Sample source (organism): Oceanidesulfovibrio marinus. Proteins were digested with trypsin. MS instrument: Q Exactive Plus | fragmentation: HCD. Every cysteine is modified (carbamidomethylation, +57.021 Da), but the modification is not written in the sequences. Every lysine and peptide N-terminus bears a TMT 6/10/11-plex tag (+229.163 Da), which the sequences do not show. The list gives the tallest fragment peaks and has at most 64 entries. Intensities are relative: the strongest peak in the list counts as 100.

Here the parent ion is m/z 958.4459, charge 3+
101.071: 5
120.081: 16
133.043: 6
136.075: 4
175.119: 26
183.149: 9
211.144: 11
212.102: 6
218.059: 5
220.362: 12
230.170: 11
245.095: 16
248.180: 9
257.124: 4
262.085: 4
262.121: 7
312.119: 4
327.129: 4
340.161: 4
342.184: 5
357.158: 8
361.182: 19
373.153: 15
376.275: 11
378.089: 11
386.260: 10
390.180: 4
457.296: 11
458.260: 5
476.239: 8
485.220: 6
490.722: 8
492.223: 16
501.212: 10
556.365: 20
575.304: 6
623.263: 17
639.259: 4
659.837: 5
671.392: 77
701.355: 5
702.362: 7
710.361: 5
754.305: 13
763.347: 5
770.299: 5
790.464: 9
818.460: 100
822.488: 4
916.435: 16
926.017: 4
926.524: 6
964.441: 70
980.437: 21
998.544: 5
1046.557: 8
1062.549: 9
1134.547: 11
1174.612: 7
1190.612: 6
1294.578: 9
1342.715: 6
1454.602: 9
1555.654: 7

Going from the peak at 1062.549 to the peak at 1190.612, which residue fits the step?
It works out to 128.063, which fits glutamine (Q) (residue mass 128.059).

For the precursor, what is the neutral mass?
Evaluating 3 × (m/z − 1.00728) gives 2872.316 Da.

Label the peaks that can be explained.
* 175.119 = y1
* 361.182 = y3
* 492.223 = y4
* 623.263 = y5
* 754.305 = y6
* 964.441 = y8
* 1134.547 = y10
* 1294.578 = y11
* 1454.602 = y12
* 1555.654 = y13
* 386.260 = b2
* 457.296 = b3
* 556.365 = b4
* 671.392 = b5
* 818.460 = b6
* 1062.549 = b8
* 1190.612 = b9
* 998.544 = b8-CH4SO
* 790.464 = a6
* 183.149 = internal LP-CO
* 211.144 = internal LP
* 218.059 = internal CG
* 245.095 = internal PM(ox)
* 257.124 = internal QQ
* 262.085 = internal TC
* 342.184 = internal PLM
* 373.153 = internal PM(ox)Q
* 378.089 = internal CCG
* 501.212 = internal PM(ox)QQ
* 101.071 = immonium Q
* 120.081 = immonium F
* 133.043 = immonium C(cam)
* 230.170 = whole tag

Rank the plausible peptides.
* GVAVDFPM(ox)QQTCCGLPLMMMGER (confidence 99%)

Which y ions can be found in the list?
y1, y3, y4, y5, y6, y8, y10, y11, y12 and y13.

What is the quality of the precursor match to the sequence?
Compared with the calculated m/z (958.4431), the error amounts to +2.9 ppm.

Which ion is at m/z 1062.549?
m/z 1062.549 is identified as b8, representing the first 8 residues (GVAVDFPM), charge 1+.

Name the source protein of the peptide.
4Fe-4S dicluster domain-containing protein (E8L03_10985, A0ABX6NFS2), residues 509 to 531 (other genes whose proteins hold it: 1).